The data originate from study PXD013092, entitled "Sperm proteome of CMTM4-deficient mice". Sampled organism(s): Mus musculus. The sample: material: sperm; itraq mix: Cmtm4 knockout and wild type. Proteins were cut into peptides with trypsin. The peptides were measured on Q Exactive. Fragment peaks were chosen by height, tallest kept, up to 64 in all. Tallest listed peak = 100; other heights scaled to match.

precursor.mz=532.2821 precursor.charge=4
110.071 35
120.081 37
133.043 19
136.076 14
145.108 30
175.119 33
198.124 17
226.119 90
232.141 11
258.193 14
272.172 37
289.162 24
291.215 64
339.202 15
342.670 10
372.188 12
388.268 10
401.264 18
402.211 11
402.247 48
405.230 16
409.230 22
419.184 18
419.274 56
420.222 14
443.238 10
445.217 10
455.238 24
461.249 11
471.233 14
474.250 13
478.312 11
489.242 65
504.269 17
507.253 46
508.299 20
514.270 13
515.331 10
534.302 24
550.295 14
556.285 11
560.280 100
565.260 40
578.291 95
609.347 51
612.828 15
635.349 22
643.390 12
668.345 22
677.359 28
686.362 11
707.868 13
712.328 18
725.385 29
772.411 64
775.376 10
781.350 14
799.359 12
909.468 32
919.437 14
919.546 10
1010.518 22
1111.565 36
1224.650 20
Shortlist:
* [iTRAQ4plex]-SSTSAVPQITTHYTVHPR (0.99)
Precursor error: -2.1 ppm | Backbone bonds with an ion: 15 of 17 | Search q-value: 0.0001 | Protein's organism: Mus musculus | Measured neutral mass: 2125.099 Da
Ions assigned: 110.071 (immonium H), 136.076 (immonium Y), 145.108 (intact tag), 175.119 (y1), 198.124 (internal PQ-28), 226.119 (internal PQ), 232.141 (b1), 272.172 (y2), 339.202 (internal PQI), 402.211 (b3-18), 409.230 (y3), 420.222 (b3), 455.238 (y7(2+)), 489.242 (b4-18), 507.253 (b4), 508.299 (y4), 550.295 (a5), 556.285 (y9(2+)), 560.280 (b5-18), 578.291 (b5), 609.347 (y5), 612.828 (y10(2+)), 668.345 (y11-17(2+)), 677.359 (b6), 725.385 (y12(2+)), 772.411 (y6), 909.468 (y7), 1010.518 (y8), 1111.565 (y9), 1224.650 (y10)